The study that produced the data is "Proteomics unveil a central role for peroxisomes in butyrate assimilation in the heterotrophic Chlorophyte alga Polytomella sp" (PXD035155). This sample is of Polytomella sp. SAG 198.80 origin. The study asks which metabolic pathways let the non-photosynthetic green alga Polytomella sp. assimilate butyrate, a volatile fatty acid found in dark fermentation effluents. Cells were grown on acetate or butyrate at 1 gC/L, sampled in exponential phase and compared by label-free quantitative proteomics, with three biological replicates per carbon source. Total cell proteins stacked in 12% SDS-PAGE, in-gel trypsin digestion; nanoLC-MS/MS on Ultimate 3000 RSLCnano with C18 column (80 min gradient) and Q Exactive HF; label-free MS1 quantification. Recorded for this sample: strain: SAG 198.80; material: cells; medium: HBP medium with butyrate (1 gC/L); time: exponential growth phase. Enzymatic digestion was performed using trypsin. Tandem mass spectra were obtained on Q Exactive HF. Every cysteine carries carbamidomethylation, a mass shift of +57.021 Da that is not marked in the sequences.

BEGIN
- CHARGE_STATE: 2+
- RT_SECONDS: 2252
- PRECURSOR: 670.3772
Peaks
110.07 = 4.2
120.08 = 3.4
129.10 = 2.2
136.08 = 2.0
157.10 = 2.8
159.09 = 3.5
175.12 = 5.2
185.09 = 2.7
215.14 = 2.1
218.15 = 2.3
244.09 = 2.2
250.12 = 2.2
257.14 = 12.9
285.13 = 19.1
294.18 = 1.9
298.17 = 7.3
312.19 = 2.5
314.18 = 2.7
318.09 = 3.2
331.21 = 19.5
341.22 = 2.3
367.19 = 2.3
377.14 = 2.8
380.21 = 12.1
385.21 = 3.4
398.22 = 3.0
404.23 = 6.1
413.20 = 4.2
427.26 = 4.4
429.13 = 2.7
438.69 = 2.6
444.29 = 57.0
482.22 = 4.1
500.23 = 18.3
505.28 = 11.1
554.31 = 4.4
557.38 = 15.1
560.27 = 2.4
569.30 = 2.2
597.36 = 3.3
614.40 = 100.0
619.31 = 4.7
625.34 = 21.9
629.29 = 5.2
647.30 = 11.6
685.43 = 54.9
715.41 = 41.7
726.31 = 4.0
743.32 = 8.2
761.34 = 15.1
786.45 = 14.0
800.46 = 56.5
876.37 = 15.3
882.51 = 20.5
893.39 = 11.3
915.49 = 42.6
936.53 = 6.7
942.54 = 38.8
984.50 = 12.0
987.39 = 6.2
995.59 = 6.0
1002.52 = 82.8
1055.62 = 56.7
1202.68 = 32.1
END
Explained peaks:
110.07,immonium H
120.08,immonium F
129.10,y1-H2O
159.09,immonium W
218.15,y2
257.14,a2
285.13,b2
294.18,internal PLT-H2O
312.19,internal PLT
341.22,internal LGVA
380.21,b3-H2O
398.22,b3
404.23,y3
505.28,y4
554.31,b5
625.34,b6
715.41,y6
786.45,y7
936.53,b9
942.54,y9
1055.62,y10
1202.68,y11
Best candidate: HFLGVAPLTWAK (confidence 99%)
Elemental formula: C66H98N16O14
Precursor mass error: -3.7 ppm
Bonds covered: 8 of 11
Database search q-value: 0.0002
Order not shown by the fragments: G4-V5, P7-L8, A11-K12